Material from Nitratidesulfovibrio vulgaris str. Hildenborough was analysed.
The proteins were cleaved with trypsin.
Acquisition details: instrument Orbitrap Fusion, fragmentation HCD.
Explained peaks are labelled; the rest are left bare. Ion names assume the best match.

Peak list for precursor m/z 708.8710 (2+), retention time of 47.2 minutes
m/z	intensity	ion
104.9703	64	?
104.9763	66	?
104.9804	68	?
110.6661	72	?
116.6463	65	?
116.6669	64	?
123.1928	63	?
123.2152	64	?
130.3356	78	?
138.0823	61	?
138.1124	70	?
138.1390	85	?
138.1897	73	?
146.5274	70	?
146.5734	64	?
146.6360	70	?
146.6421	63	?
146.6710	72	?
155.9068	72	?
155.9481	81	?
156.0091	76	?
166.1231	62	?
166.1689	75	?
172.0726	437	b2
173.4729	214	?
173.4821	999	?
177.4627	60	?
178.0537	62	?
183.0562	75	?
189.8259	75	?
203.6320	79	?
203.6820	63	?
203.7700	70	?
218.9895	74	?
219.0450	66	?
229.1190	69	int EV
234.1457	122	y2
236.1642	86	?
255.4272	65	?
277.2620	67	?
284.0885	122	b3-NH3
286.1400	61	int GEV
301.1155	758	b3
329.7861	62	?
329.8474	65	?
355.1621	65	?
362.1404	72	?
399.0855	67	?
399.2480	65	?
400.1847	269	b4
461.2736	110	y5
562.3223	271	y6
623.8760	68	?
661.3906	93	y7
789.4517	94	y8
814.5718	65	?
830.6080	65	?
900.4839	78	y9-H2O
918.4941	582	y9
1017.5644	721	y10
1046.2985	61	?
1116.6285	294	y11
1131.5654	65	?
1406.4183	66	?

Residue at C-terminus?
The residue is lysine (K).

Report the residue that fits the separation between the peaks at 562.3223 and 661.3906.
Here the gap is 99.0683, a match for valine (V) with its residue mass of 99.0684.

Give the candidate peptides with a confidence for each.
NGEVVEQVTGAVSK - confident

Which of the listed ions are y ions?
y2, y5, y6, y7, y8, y9, y10 and y11.

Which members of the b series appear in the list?
b2, b3 and b4.